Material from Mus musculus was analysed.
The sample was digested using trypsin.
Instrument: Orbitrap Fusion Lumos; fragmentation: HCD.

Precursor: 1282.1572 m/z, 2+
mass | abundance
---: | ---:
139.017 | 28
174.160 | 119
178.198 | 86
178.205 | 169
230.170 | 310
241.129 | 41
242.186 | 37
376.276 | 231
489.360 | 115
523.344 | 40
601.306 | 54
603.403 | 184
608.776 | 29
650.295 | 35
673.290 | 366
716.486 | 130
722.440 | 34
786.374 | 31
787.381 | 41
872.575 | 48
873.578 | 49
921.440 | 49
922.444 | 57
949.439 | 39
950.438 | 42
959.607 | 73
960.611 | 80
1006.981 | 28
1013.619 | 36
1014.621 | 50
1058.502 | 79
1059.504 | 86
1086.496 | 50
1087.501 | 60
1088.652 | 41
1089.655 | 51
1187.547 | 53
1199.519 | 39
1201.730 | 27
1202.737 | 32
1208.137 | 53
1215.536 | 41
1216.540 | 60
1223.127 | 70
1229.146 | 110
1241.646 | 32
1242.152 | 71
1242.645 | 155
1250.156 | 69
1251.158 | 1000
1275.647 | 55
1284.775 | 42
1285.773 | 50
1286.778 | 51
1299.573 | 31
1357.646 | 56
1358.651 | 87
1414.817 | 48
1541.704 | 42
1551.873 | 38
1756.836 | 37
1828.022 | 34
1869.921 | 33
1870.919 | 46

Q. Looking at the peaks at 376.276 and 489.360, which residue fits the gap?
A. The residue matching the gap of 113.084 is leucine or isoleucine (L/I), residue mass 113.084.

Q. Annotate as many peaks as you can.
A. 376.28 y1 +K[TMT6plex]; 489.36 y2 +L; 603.40 y3 +N; 716.49 y4 +I; 872.58 y6 +GV; 959.61 y7 +S; 1088.65 y8 +E; 1201.73 y9 +I; 673.29 b6; 786.37 b7 +L; 949.44 b8 +Y; 1086.50 b9 +H; 1215.54 b10 +E; 1284.78 y10-CH4SO; 1223.13 y19-NH3(2+); 241.13 b2-NH3; 921.44 a8; 1058.50 a9; 1187.55 a10; 1250.16 parent-CH4SO(2+); 230.17 cleaved tag; 873.58 y6 iso1; 922.44 a8 iso1; 950.44 b8 iso1; 960.61 y7 iso1; 1059.50 a9 iso1; 1087.50 b9 iso1; 1089.66 y8 iso1; 1202.74 y9 iso1; 1216.54 b10 iso1; 1285.77 y10-CH4SO iso1; 1286.78 y10-CH4SO iso2

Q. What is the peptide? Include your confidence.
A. TREGNDLYHEM[Oxidation]IESGVINLK[TMT6plex], 0.99